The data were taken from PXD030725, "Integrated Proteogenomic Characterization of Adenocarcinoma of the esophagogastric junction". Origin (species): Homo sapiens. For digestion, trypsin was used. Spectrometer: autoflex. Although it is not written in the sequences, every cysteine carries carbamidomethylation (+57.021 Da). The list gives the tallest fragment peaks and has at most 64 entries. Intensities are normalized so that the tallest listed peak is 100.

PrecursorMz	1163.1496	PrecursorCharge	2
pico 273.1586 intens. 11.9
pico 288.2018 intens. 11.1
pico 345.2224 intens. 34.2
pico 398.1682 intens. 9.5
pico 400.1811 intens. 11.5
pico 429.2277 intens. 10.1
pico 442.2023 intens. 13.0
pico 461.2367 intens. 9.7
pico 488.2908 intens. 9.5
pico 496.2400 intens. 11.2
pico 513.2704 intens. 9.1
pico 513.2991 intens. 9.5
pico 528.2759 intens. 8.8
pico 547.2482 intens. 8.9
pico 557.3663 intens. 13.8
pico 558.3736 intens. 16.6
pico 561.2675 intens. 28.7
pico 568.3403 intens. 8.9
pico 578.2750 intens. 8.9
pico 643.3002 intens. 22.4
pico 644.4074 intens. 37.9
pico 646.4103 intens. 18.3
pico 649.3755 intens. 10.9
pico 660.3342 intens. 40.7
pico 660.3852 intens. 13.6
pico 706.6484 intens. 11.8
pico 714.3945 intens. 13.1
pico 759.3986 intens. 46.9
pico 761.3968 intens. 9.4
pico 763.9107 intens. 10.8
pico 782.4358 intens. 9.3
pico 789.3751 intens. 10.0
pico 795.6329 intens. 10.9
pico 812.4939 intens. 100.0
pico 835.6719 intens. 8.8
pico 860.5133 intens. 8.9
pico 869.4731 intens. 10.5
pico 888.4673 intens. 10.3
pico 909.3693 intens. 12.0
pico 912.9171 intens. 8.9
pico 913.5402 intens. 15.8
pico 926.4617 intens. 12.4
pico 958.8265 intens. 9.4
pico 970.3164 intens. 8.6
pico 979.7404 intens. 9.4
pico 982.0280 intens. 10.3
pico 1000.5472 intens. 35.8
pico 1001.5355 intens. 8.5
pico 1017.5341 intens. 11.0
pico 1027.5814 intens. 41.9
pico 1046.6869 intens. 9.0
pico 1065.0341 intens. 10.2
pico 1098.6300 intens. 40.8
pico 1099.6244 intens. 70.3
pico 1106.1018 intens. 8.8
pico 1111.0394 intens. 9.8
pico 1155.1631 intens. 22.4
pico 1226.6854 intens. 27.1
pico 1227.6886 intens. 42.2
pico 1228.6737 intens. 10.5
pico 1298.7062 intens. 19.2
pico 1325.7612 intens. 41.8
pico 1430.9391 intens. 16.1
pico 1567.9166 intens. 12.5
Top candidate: VDQGLFVQLVQANTPASLVGLR 99%
Modifications: none; Cleavages seen: 14 of 21; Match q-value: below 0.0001; From protein: Syntenin-2 (SDCBP2, Q9H190); Position in protein: 126-147; Neutral mass: 2324.285 Da; Order taken from the database: V1-G4, Q8-L9, P15-A16, L18-V19, L21-R22
What each peak is:
m/z 812.4939: y8+
m/z 1099.6244: b10+
m/z 759.3986: b7+
m/z 1227.6886: b11+
m/z 1027.5814: y10+
m/z 1325.7612: y13+
m/z 1098.6300: y11+
m/z 660.3342: b6+
m/z 644.4074: y6+
m/z 1000.5472: b9+
m/z 345.2224: y3+
m/z 1226.6854: y12+
m/z 643.3002: b6-NH3+
m/z 1298.7062: b12+
m/z 913.5402: y9+
m/z 557.3663: y5+
m/z 400.1811: b4+
m/z 496.2400: b5-NH3+
m/z 288.2018: y2+
m/z 513.2704: b5+